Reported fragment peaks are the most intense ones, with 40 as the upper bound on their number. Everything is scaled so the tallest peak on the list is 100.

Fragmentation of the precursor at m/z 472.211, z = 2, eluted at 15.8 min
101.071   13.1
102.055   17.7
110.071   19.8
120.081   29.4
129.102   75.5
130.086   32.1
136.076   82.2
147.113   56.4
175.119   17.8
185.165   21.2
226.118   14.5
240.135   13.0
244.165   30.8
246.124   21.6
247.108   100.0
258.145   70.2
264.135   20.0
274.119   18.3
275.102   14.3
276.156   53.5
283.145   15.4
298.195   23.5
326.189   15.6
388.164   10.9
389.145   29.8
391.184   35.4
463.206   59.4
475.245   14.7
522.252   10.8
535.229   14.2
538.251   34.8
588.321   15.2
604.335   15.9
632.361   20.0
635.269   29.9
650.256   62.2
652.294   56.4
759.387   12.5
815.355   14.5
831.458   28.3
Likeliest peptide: QYNFDEK
Conf.: 99%
Not ruled out: -
Mods: none | Intensity explained: 67% | Backbone bonds with an ion: 6 of 6 | Taxon: Cellulophaga lytica | Neutral mass: 942.407 Da | Cleavage: one end was not made by the enzyme | Residues whose order the peaks leave open: none
Identified fragments: a1 101.071, imm(E) 102.055, imm(F) 120.081, y1-H2O 129.102, y1-NH3 130.086, imm(Y) 136.076, y1 147.113, y2-H2O 258.145, a2 264.135, b2-H2O 274.119, b2-NH3 275.102, y2 276.156, b3-H2O 388.164, b3-NH3 389.145, y3 391.184, precursor-H2O++ 463.206, b4-H2O 535.229, y4 538.251, y5-NH3 635.269, b5-H2O 650.256, y5 652.294, y6 815.355

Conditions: The study covers Cellulophaga lytica and Pseudosulfitobacter pseudonitzschiae. Sample conditions: material: cells from agar colonies; medium: RMAR agar (1.2% agar). Enzyme used for proteolysis: trypsin. Note that the data were acquired on Orbitrap Exploris 480 with HCD fragmentation.